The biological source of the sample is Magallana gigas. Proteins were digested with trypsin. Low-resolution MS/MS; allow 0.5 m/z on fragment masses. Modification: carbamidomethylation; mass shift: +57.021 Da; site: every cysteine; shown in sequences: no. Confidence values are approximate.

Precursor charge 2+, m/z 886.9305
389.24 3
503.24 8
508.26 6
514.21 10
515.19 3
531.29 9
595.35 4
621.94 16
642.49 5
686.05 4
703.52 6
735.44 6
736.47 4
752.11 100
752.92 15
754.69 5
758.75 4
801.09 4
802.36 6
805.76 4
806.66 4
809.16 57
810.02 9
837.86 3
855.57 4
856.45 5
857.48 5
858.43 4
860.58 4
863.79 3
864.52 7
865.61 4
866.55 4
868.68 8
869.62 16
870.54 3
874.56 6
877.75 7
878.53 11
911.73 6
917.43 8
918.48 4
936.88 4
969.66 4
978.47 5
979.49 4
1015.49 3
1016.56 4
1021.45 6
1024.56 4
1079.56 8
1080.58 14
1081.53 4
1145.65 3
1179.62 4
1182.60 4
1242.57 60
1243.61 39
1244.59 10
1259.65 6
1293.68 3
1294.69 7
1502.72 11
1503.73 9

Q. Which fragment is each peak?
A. 752.11 y12++, 1242.57 y10+, 809.16 y13++, 1243.61 y10+ isotope, 621.94 y10++, 1502.72 y12+, 514.21 b5-NH3+, 531.29 b5+, 1503.73 y12+ isotope, 917.43 y7+, 503.24 a5+, 802.36 y6+, 703.52 y11++, 856.45 b8+, 918.48 y7+ isotope, 1016.56 y8+, 515.19 b5-NH3+ isotope, 1145.65 y9+

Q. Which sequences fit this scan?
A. GVNPYPEVDNWDVLR [very high]

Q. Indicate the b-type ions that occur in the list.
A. b5 and b8.

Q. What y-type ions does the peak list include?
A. y6, y7, y8, y9, y10, y11, y12 and y13.

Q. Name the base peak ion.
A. m/z 752.11 is due to y12++, that is, the last 12 residues (PYPEVDNWDVLR), charge 2+.